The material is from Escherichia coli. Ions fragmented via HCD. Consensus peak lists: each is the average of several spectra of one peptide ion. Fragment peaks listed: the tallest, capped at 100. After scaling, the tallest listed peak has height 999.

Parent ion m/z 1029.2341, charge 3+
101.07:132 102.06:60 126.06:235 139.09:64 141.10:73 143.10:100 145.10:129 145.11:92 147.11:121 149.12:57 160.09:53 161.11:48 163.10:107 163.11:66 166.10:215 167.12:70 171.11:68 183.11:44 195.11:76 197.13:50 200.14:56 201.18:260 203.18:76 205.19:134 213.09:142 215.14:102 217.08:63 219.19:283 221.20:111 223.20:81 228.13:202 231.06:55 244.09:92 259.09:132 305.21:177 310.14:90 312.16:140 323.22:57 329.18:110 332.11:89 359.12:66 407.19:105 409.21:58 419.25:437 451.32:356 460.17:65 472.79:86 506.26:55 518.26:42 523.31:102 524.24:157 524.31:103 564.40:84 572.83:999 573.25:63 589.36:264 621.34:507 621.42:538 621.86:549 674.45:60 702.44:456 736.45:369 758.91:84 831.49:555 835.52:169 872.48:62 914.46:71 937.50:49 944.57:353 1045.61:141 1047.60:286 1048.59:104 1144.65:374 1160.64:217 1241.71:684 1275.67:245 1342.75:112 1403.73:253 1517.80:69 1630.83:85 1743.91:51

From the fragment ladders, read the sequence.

Precursor at m/z 1029.2341 and 3+, hence neutral mass 3084.680 Da.

Take water plus a proton (19.018) as the start and read the y series from the C-terminus:
y1 451.32: +432.30 = K(+304.21)
y2 564.40: +113.08 = L/I
y3 621.42: +57.02 = G
y4 736.45: +115.03 = a mass that would fit D
y5 835.52: +99.07 = V
y7 1047.60: +212.08 = a gap that may be D + P (this step gives no order)
y8 1144.65: +97.05 = P
y9 1241.71: +97.06 = P
y10 1342.75: +101.04 = T
Beyond the last y ion, up to the whole peptide (MH+): 1742.94 = a gap, not read here

b ladder as read from the N-terminus, with a proton (1.007) as the base:
b1 419.25: +418.24 = N with the terminal +304.21
b3 589.36: +170.11 = a gap that may be A + V, or G + L/I (this step gives no order)
b4 702.44: +113.08 = L/I
b5 831.49: +129.05 = E
b6 944.57: +113.08 = L/I
b7 1045.61: +101.04 = T
b8 1160.64: +115.03 = D
b9 1275.67: +115.03 = D
b10 1403.73: +128.06 = Q

Joining the ladders at b 1403.73 and y 1342.75: 340.22 = a gap, not read here

These singly charged ions give only part of the sequence: (+304.21)-N<170.11>LELTDDQ<340.22>TPP<212.08>V<115.03>GLK(+304.21). Read L as L or I.

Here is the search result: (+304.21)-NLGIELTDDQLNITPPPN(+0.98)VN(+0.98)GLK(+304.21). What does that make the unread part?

Gap 170.11 -> LG (170.106)
Gap 340.22 -> LNI (340.211)
Gap 212.08 -> PN(+0.98) (212.080)
Gap 115.03 -> N(+0.98) (115.027)
Peptide mass: 3084.680 Da (calculated).

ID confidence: confident
Fragment annotation: 572.83 = y8++ | 1241.71 = y9+ | 831.49 = b5+ | 621.42 = y3+ | 702.44 = b4+ | 419.25 = b1+ | 1144.65 = y8+ | 736.45 = y4+ | 451.32 = y1+ | 944.57 = b6+ | 1047.60 = y7+ | 589.36 = b3+ | 1403.73 = b10+ | 1275.67 = b9+ | 1160.64 = b8+ | 228.13 = internal LN | 305.21 = whole tag | 835.52 = y5+ | 524.24 = internal PPN(+0.98)VN(+0.98) | 213.09 = internal PN(+0.98) | 1045.61 = b7+ | 312.16 = internal PN(+0.98)V | 101.07 = imm. Q | 1342.75 = y10+ | 329.18 = internal NIT | 407.19 = internal PPPN(+0.98) | 1048.59 = y7+ iso1 | 524.31 = y7++ | 215.14 = internal LT | 244.09 = internal DQ | 310.14 = internal PPN(+0.98) | 332.11 = internal TDD | 1630.83 = b12+ | 564.40 = y2+ | 195.11 = internal PP | 167.12 = internal PP-CO | 171.11 = internal LG | 359.12 = internal DDQ | 460.17 = internal TDDQ | 217.08 = internal TD | 674.45 = a4+ | 102.06 = imm. E | 409.21 = internal PPN(+0.98)V | 200.14 = internal LN-CO | 506.26 = internal PPPN(+0.98)V | 231.06 = internal DD | 1743.91 = b13+ | 197.13 = internal LT-H2O